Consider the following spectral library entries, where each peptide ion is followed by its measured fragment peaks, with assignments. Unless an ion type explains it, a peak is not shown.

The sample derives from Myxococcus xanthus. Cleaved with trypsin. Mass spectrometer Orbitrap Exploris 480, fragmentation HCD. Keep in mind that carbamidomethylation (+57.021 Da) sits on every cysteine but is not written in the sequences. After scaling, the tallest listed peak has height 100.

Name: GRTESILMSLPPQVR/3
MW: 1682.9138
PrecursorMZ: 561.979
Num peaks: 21
274.187 3 y2
298.680 25 y5++
379.213 6 b7++
479.247 4 b9-H2O++
482.277 3 y4-NH3
499.299 18 y4
531.257 4 b5
579.327 7 y5-NH3
596.352 100 y5
616.343 5 a6
644.336 24 b6
709.438 7 y6
757.420 30 b7
796.469 18 y7
888.457 7 b8
927.507 9 y8
947.502 3 a9
957.479 23 b9-H2O
975.496 14 b9
1060.580 4 a10
1088.581 5 b10
Confidence: near certain, 99%

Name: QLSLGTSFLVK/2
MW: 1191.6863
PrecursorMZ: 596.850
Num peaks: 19
311.170 9 b3-H2O
312.156 7 b3-NH3
329.182 8 b3
359.267 7 y3
393.181 4 GTSF internal
424.257 4 b4-H2O
467.271 4 y9-H2O++
587.845 84 precursor-H2O++
593.369 10 y5
694.412 11 y6
733.423 8 y7-H2O
751.435 100 y7
816.421 8 b8-H2O
864.523 19 y8
929.517 14 b9-H2O
933.542 4 y9-H2O
951.552 83 y9
1028.570 4 b10-H2O
1064.636 9 y10
Confidence: near certain, 99%

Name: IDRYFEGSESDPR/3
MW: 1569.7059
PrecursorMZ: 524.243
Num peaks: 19
255.144 3 y2-NH3
272.172 100 y2
385.220 3 b3
441.211 2 b7++
474.227 6 y4
540.245 2 b9-H2O++
548.281 4 b4
582.266 2 DRYF internal
603.274 6 y5
667.355 3 a5
690.308 4 y6
695.351 9 b5
747.320 8 y7
796.404 2 a6
824.394 10 b6
881.412 8 b7
950.436 4 b8-H2O
968.448 4 b8
1097.505 2 b9
Confidence: near certain, 99%

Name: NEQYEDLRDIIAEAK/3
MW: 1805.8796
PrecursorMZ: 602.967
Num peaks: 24
329.183 8 y3-H2O
347.194 7 y3
355.127 7 b3-NH3
372.151 16 b3
418.229 18 y4
458.269 5 y8++
514.808 75 y9++
518.190 3 b4-NH3
531.314 14 y5
535.215 3 b4
572.324 20 y10++
596.958 4 precursor-H2O+++
627.837 11 y11-H2O++
636.843 31 y11++
644.405 4 y6
709.869 3 y12-NH3++
718.377 100 y12++
759.428 4 y7
773.398 18 y13-H2O++
773.894 44 y13-NH3++
782.404 67 y13++
846.926 12 y14++
1028.606 3 y9
1126.607 3 y10-NH3
Confidence: near certain, 99%

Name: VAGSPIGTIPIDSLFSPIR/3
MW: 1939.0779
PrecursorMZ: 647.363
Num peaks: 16
315.166 7 b4
326.172 22 PID internal
385.253 14 y3
472.287 35 y4
572.820 23 y10++
601.345 11 y5-H2O
619.354 100 y5
665.364 23 b8-H2O
683.364 14 b8
732.436 8 y6
778.444 18 b9-H2O
796.453 28 b9
819.472 16 y7
934.500 48 y8
1126.615 11 y10-H2O
1144.634 60 y10
Confidence: near certain, 99%

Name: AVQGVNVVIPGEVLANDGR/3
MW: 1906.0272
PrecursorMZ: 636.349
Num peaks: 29
284.124 39 PGE internal
286.139 13 GEV internal
299.172 10 b3
313.186 7 VNV internal
347.167 5 y3
356.191 7 b4
370.206 8 GVNV internal
383.193 22 PGEV internal
455.257 8 b5
461.210 21 y4
496.273 9 PGEVL internal
505.257 4 y10-H2O++
514.262 71 y10++
532.247 55 y5
569.303 15 b6
570.800 5 y11++
571.298 6 y11++ 13C
645.332 63 y6
668.371 34 b7
744.397 19 y7
750.415 10 b8-NH3
767.444 25 b8
863.488 5 b9-NH3
880.524 13 b9
930.466 27 y9
1009.512 5 y10-H2O
1010.498 4 y10-NH3
1027.516 100 y10
1140.590 11 y11
Confidence: near certain, 99%